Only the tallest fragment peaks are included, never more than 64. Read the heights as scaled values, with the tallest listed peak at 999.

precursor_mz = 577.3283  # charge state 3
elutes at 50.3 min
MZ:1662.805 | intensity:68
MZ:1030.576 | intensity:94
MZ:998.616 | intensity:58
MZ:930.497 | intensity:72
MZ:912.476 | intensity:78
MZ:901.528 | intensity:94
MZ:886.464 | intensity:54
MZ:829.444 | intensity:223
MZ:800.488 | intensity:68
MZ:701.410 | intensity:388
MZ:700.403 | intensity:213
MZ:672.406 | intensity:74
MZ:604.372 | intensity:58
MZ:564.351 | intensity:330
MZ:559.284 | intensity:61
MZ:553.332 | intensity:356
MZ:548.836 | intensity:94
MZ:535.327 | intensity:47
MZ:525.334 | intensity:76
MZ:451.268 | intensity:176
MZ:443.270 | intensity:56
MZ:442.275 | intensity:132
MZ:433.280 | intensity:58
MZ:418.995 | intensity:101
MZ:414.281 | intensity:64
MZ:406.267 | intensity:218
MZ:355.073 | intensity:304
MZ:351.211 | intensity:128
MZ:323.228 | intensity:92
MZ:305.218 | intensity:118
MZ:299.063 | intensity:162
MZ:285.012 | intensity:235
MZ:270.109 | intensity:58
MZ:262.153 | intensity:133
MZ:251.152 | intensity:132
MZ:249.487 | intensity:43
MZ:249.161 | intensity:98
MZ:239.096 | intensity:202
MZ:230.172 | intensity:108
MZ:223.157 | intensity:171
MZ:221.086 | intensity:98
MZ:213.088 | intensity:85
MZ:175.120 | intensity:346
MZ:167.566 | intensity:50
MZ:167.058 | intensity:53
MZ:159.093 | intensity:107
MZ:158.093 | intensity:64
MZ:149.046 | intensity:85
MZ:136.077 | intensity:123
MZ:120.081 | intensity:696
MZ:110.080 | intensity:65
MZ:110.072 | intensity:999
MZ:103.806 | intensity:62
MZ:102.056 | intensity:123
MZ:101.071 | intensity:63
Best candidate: (+304.21)-TFFETVHIYLR - 99%
PTMs: a TMTpro tag on the N-terminus | Molecular formula: C77[13C]7H125N17[15N]2O20 | Calculated mass: 1728.9524 Da | Precursor error: +6.2 ppm | Matched intensity: 65% | Bond coverage: 9 of 10 | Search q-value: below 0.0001 | Observed mass: 1728.963 Da
Assigned peaks: E immonium (102.056); H immonium (110.072); F immonium (120.081); Y immonium (136.077); y1-NH3 (158.093); y1 (175.120); internal HI-CO (223.157); internal HI (251.152); intact tag (305.218); y5++ (351.211); b1 (406.267); y3 (451.268); a2 (525.334); b2-H2O (535.327); b2 (553.332); y4 (564.351); a3 (672.406); b3 (700.403); y5 (701.410); y6 (800.488); b4 (829.444); y7 (901.528); b5-H2O (912.476); b5 (930.497); y8 (1030.576)

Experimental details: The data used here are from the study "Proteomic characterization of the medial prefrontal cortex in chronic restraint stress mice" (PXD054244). Sample source (organism): Mus musculus. The sample: material: medial prefrontal cortex. Cleavage enzyme: trypsin. The peptides were measured on Orbitrap Fusion Lumos.